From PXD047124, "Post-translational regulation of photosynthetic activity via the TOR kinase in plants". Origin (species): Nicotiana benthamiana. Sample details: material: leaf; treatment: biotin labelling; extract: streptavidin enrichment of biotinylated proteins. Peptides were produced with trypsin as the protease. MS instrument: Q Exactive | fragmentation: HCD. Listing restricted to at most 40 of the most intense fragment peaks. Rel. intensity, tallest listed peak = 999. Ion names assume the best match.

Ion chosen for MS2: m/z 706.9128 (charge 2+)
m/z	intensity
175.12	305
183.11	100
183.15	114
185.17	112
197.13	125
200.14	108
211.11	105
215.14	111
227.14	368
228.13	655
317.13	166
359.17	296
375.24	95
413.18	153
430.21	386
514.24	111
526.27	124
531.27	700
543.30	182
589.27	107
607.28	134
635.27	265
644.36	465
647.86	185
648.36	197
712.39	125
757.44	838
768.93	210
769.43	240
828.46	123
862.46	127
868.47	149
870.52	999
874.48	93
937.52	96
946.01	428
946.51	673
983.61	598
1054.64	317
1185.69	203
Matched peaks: 870.52 -> y7; 757.44 -> y6; 531.27 -> y4; 228.13 -> b2; 983.61 -> y8; 644.36 -> y5; 430.21 -> b4; 1054.64 -> y9; 175.12 -> y1; 359.17 -> b3; 1185.69 -> y10; 543.30 -> b5; 317.13 -> internal-NMA; 413.18 -> b4-NH3; 197.13 -> internal-PV; 526.27 -> b5-NH3; 514.24 -> y4-NH3; 200.14 -> a2; 211.11 -> b2-NH3
Candidate sequences:
* LNMALILLPVC(cam)R, toss-up
* LNMAIILLPVC(cam)R, toss-up
These differ only by I and L, which have the same mass.
Precursor neutral mass: 1411.811 Da